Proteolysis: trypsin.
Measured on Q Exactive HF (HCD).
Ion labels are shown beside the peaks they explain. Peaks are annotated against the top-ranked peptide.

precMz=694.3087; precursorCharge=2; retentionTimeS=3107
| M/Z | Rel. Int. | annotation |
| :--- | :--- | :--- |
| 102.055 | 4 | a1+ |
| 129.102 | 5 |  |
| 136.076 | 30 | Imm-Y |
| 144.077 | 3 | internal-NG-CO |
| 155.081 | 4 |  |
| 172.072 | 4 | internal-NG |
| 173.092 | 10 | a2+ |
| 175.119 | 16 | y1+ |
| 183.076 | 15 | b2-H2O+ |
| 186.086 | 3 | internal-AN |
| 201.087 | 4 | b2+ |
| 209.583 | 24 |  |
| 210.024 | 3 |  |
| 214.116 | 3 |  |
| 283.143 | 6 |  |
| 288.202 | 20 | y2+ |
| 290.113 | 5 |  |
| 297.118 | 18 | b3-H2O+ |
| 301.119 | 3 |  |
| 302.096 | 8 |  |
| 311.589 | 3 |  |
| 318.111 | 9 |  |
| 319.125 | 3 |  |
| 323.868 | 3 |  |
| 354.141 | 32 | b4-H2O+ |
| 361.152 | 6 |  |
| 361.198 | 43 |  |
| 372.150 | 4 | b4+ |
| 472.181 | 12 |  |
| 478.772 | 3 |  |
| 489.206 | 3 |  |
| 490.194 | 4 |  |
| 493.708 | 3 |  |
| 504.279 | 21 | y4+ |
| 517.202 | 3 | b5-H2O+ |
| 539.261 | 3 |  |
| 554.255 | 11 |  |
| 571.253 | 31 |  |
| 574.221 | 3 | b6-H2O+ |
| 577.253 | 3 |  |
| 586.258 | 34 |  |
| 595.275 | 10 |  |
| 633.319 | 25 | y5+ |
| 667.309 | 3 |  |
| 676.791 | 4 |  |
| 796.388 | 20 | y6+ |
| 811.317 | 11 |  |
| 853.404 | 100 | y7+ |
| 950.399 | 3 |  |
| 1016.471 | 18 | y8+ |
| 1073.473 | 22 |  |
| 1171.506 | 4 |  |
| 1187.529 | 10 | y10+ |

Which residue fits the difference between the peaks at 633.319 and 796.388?
A difference of 163.069 is observed; it matches tyrosine (Y), residue mass 163.063.

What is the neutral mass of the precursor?
Result 1386.603 Da; calc: (m/z − 1.00728) × 2.

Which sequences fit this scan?
1) EANGYGYESEIR [99%]

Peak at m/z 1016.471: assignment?
The identity of the m/z 1016.471 peak is y8+: the last 8 residues (YGYESEIR), charge 1+.

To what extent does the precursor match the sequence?
Expected m/z 694.3099; deviation -1.7 ppm.

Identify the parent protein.
Multidrug ABC transporter ATP-binding protein (BSQ49_02970, A0A3Q8C8W1, Liquorilactobacillus hordei), residues 137 to 148.

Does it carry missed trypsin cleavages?
Missed sites: 0.